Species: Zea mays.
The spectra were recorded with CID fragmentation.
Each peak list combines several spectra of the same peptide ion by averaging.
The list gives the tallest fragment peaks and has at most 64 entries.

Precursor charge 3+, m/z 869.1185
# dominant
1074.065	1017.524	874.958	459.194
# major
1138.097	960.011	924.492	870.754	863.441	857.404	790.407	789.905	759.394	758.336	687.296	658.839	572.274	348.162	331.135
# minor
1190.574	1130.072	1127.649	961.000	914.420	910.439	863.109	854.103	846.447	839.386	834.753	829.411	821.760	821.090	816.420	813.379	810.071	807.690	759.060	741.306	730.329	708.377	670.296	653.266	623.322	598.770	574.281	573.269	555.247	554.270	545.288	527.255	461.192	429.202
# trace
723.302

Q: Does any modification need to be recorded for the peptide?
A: The answer is no.

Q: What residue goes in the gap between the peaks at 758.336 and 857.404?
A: The spacing of 99.068 matches valine (V), whose residue mass is 99.068.

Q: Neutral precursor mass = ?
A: The neutral mass is 2604.334 Da, from (m/z − 1.00728) × 3.

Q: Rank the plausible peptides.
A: SGWQLDAVGLYVAPLRPETVYDR (99%)

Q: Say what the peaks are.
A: 623.322 [y10^2] | 658.839 [y11^2] | 708.377 [y12^2] | 789.905 [y13^2] | 846.447 [y14^2] | 874.958 [y15^2] | 924.492 [y16^2] | 960.011 [y17^2] | 1017.524 [y18^2] | 1074.065 [y19^2] | 1138.097 [y20^2] | 759.060 [y20^3] | 821.090 [y21^3] | 331.135 [b3] | 459.194 [b4] | 572.274 [b5] | 687.296 [b6] | 758.336 [b7] | 857.404 [b8] | 914.420 [b9] | 1190.574 [b11] | 554.270 [b5-H2O] | 555.247 [b5-NH3] | 741.306 [b7-NH3] | 839.386 [b8-H2O] | 829.411 [a8] | 863.109 [p-H2O^3] | 863.441 [p-NH3^3] | 573.269 [b5 iso1] | 574.281 [b5 iso2] | 759.394 [y20^3 iso1] | 790.407 [y13^2 iso1]